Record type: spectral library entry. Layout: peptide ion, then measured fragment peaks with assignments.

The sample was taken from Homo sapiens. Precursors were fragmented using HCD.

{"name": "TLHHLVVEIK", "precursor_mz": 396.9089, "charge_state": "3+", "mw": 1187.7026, "mz_values": [110.072,129.103,130.087,147.113,185.165,187.144,215.139,223.156,229.119,247.131,251.150,258.099,260.197,275.125,287.676,301.674,328.183,334.187,337.211,351.207,352.198,370.199,371.232,388.209,389.244,419.263,441.272,461.261,487.278,487.793,488.302,489.252,578.330,586.347,587.377,602.342,700.461,701.416,715.388,837.522], "intensity_values": [396,295,241,387,74,1000,98,81,160,73,244,132,522,271,88,78,65,67,136,90,168,122,135,119,72,221,65,124,84,399,533,171,122,66,174,156,181,72,174,151], "label": ["imm H","y_1-H2O+","y_1-NH3+","y_1+","","a_2+","b_2+","int(LH-CO)","int(VE)","int(HH-CO)","int(LH)","","y_2+","int(HH)","","b_5++","","b_3-H2O+","","b_6++","b_3+","","y_3-H2O+","int(LHH)","y_3+","y_7++","int(LVVE)","a_4+","int(HHLV)","y_8++","","b_4+","","","y_5+","b_5+","y_6+","b_6+","","y_7+"]}
Confidence: 99%